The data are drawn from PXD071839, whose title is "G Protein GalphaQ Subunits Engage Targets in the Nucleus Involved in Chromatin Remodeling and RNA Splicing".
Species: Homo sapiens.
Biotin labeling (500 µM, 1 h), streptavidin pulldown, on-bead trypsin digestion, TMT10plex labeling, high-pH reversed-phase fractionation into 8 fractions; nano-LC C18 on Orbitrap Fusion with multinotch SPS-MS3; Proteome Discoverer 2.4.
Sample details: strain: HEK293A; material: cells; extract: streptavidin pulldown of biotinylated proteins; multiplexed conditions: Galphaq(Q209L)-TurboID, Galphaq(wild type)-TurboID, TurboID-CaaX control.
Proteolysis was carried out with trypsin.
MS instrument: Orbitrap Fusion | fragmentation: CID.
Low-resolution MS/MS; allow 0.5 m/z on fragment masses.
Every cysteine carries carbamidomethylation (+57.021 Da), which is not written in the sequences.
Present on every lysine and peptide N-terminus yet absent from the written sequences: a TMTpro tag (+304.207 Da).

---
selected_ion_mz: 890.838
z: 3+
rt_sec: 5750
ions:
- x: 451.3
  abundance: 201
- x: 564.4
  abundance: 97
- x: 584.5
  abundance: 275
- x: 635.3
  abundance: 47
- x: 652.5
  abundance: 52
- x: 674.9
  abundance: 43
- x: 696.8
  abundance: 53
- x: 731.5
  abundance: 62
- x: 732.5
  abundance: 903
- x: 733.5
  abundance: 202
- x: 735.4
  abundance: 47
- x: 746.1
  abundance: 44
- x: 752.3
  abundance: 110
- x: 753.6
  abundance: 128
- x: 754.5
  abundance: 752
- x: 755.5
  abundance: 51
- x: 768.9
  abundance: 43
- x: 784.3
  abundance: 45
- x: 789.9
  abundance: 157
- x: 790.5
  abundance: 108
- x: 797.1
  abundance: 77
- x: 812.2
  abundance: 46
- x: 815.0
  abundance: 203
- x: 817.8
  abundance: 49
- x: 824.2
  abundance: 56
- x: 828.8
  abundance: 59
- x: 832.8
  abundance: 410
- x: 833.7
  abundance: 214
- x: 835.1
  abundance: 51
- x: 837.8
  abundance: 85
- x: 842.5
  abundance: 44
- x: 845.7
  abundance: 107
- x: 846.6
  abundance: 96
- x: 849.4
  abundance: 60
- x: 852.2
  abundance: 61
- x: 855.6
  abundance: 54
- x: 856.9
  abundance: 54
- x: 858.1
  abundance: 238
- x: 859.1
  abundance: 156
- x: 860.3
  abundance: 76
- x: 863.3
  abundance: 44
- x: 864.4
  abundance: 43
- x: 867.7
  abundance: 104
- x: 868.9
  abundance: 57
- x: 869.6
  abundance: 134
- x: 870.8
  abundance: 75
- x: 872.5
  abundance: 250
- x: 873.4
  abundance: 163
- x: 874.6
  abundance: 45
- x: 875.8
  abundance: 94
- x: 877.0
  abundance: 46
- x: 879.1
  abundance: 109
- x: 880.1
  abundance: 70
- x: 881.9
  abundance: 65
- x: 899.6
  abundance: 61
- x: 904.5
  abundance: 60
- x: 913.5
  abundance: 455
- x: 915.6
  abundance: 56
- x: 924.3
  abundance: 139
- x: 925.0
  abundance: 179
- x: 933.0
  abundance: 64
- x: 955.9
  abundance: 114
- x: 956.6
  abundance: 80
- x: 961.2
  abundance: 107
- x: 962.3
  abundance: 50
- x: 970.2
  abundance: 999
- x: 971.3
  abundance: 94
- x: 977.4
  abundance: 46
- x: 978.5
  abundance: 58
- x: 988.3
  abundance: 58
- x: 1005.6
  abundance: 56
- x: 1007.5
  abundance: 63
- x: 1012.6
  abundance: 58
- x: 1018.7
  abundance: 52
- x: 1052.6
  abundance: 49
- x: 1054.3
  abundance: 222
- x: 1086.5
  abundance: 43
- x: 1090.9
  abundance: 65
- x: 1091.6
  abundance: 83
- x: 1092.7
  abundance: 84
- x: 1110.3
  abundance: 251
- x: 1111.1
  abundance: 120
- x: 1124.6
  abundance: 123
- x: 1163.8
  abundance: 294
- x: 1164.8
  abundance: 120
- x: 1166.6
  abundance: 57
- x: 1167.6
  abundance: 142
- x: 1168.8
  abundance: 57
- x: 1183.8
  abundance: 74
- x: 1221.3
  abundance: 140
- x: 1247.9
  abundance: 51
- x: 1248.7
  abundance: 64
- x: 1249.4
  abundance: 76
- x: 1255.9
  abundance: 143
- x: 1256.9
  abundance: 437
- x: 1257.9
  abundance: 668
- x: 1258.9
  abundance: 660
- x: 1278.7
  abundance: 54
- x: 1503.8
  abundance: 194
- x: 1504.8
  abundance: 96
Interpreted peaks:
451.3  y1
564.4  y2
584.5  b5^2+
732.5  y4
733.5  y4 iso1
735.4  b4
752.3  y11^2+
754.5  b8^2+
789.9  b9^2+
845.7  y5
913.5  b11^2+
961.2  b12-H2O^2+
970.2  b12^2+
1005.6  y6
1018.7  b13^2+
1054.3  b14^2+
1092.7  y7
1163.8  y8
1164.8  y8 iso1
1167.6  b5
1168.8  b5 iso1
1278.7  y9
1503.8  y11
1504.8  y11 iso1
ID: SQQSKPQDASCLPALK
Probability correct: 0.99
Mods: only the fixed ones | Monoisotopic mass: 2669.4992 Da | Intensity explained: 41% | Bonds covered: 11 of 15 | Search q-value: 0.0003 | Source protein: Presequence protease, mitochondrial (PITRM1, Q5JRX3) | Position in protein: 546-561 | Organism: Homo sapiens | Precursor neutral mass: 2669.492 Da | Order not fixed by the main ion series: S1-S4, P6-Q7